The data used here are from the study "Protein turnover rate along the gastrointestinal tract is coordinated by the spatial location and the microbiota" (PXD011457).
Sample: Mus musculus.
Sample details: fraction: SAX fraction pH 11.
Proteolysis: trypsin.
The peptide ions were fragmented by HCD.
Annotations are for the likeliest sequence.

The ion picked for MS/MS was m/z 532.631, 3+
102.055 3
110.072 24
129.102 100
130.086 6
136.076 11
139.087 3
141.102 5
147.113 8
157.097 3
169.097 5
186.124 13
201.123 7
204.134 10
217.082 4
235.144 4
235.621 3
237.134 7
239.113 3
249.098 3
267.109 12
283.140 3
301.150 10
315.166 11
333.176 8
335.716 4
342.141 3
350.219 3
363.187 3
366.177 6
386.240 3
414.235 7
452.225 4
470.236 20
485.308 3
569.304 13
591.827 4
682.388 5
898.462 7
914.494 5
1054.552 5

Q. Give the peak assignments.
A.
- E immonium, 102.06
- H immonium, 110.07
- y1-H2O, 129.10
- y1-NH3, 130.09
- y1, 147.11
- internal-GV, 157.10
- b2-NH3, 169.10
- b2, 186.12
- y2, 204.13
- internal-SE, 217.08
- y4++, 235.62
- internal-VH, 237.13
- internal-HE-CO, 239.11
- internal-HE-H2O, 249.10
- internal-HE, 267.11
- b3-H2O, 283.14
- b3, 301.15
- y3-H2O, 315.17
- y3, 333.18
- internal-IVH, 350.22
- internal-VHE, 366.18
- a4, 386.24
- b4, 414.24
- y4-H2O, 452.23
- y4, 470.24
- internal-KDIK, 485.31
- y5, 569.30
- y11++, 591.83
- y6, 682.39
- y8, 898.46
- b9, 914.49
- y10, 1054.55

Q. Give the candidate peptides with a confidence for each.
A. GKDIKGVSEIVHEGK 99%

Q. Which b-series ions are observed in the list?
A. b2, b3, b4 and b9.

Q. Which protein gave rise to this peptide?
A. Fatty acid-binding protein, liver (Fabp1, P12710), residues 32 to 46.